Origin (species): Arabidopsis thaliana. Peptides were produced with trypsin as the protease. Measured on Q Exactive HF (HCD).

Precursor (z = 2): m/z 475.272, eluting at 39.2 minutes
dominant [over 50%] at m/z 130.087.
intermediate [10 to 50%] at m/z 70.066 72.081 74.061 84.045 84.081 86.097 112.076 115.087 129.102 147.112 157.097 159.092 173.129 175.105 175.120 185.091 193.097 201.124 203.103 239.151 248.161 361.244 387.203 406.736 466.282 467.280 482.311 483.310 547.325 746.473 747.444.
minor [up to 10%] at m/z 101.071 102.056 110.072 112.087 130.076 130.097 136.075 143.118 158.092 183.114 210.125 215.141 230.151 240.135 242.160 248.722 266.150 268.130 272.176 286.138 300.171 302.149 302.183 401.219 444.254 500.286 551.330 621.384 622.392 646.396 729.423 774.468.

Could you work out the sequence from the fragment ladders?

The precursor at m/z 475.272 with charge 2+ has a neutral mass of 948.529 Da.

y ions, from the C-terminus, starting at water plus a proton (19.018):
y1 147.112: +128.094 = K
y2 248.161: +101.049 = T
y3 361.244: +113.083 = L/I
y4 547.325: +186.081 = W
y5 646.396: +99.071 = V
y6 747.444: +101.048 = T
Between the last y ion and the whole peptide (MH+): 202.09 = a mass that would fit A + M, or C + V, or T + T

The steps fix [202.09 Da]TVWLTK, where a mass stands for residues that they leave open. L is written for L/I.

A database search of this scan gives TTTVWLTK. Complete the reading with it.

The gap of 202.09 is TT, calculated 202.095.
Its calculated mass is 948.528 Da, and the precursor gives 948.529.

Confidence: 99%
Marked peaks: imm V = 72.081, a1 = 74.061, imm K-17 = 84.081, imm L/I = 86.097, y1-18 = 129.102, y1-17 = 130.087, y1 = 147.112, imm W = 159.092, TV-28 internal = 173.129, a2 = 175.105, TV-18 internal = 183.114, b2-18 = 185.091, TV internal = 201.124, b2 = 203.103, LT internal = 215.141, y2-18 = 230.151, y2 = 248.161, WL-28 internal = 272.176, b3-18 = 286.138, WL internal = 300.171, y3 = 361.244, TVW internal = 387.203, WLT internal = 401.219, TVWL internal = 500.286, y4 = 547.325, y5 = 646.396, y6-18 = 729.423, y6 = 747.444